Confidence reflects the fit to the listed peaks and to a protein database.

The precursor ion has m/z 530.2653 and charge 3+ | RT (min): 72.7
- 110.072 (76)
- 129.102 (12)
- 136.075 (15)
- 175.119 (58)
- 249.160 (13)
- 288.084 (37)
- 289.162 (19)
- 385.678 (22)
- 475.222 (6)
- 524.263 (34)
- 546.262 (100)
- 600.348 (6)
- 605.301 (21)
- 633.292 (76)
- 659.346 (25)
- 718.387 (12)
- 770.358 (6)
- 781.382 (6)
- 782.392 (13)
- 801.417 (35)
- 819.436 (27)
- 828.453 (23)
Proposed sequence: RVDSFLTHSAEGNR (almost certain)
Elemental formula: C66H105N23O23; Theoretical neutral mass: 1587.7754 Da; Precursor error: -0.8 ppm; Share of listed intensity explained: 77%; Bonds covered: 8 of 13; Source protein: Protein phosphatase CheZ (cheZ, Q88EW3)
Fragment matches:
546.262: y5
633.292: y6
110.072: Imm-H
175.119: y1
801.417: b7-H2O
524.263: precursor-H2O^3
819.436: b7
385.678: y7^2
605.301: b5
289.162: y2
718.387: b6
475.222: y4
770.358: y7

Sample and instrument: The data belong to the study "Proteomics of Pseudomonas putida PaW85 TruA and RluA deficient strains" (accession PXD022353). The sample under study is from Pseudomonas putida KT2440. Recorded for this sample: strain: PaW85 (KT2440 isogenic); material: whole cells; genotype: truA deletion; medium: M9 glucose + casamino acids; time: mid-log phase. The protease here was trypsin. For these measurements the instrument was LTQ Orbitrap XL.